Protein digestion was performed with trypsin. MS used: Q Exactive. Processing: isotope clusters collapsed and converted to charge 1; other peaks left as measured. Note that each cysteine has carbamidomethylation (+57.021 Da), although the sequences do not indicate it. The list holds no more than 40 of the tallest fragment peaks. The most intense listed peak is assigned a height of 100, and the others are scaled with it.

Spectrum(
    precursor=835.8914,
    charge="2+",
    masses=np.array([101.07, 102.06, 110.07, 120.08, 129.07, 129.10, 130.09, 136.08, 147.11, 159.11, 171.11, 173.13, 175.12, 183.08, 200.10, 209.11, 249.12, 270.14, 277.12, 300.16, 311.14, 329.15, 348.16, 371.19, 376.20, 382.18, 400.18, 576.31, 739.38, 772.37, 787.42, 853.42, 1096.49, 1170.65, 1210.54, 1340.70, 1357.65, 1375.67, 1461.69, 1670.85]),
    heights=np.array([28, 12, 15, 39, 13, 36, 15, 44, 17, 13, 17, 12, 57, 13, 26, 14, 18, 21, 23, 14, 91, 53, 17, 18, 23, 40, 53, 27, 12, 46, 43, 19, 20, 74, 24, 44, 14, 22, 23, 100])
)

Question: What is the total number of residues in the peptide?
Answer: Number of residues: 14.

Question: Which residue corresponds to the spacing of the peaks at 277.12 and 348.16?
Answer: Observed difference: 71.04. Matching residue: alanine (A). Residue mass: 71.04.

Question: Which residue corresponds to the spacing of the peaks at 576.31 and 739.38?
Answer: Between the peaks lies a gap of 163.07, matching tyrosine (Y), for which the residue mass is 163.06.

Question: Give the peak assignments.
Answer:
- 102.06: a1
- 120.08: immonium F
- 136.08: immonium Y
- 175.12: y1
- 249.12: a2
- 277.12: b2
- 348.16: b3
- 376.20: y3
- 576.31: y5
- 739.38: y6
- 853.42: y7
- 1096.49: y9
- 1210.54: y10

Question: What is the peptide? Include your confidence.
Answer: EFALNNENYSLSNR
ID confidence: 99%

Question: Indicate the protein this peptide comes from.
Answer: Leucine zipper protein 1 (LUZP1, Q86V48), residues 406 to 419.

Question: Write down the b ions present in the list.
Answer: b2 and b3.